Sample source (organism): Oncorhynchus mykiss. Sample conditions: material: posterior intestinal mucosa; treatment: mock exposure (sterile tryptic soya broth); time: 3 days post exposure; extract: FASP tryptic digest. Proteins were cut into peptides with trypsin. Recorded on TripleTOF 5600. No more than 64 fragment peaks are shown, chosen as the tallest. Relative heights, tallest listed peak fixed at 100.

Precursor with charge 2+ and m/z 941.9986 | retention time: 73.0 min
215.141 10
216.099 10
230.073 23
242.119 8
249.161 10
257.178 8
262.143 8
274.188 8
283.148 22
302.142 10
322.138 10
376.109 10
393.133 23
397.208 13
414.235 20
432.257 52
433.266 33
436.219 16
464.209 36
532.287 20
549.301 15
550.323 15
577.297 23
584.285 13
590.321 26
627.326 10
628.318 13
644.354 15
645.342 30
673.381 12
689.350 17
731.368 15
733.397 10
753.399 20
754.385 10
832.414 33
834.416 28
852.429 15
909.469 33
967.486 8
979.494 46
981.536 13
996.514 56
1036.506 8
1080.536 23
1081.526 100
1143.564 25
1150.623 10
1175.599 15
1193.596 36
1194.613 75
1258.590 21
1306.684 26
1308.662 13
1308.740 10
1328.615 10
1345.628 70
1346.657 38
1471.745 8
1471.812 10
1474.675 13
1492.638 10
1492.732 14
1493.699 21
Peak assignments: 274.188 y2, 432.257 y4, 731.368 y7, 832.414 y8, 979.494 y9, 1080.536 y10, 414.235 b5, 577.297 b6, 1175.599 y11-H2O, 645.342 y12-NH3^2, 549.301 a6, 322.138 TGY internal
Best candidate: AAITGYILTFTSPDGTVR
ID confidence: very high, 99%
PTMs: none
Elemental formula: C85H135N21O27
Calculated monoisotopic mass: 1881.9836 Da
Precursor error: -0.5 ppm
Intensity explained: 21%
Backbone bonds with an ion: 8 of 17
Precursor neutral mass: 1881.983 Da
Residues whose order the peaks leave open: A1-G5, S12-D14, G15-T16, V17-R18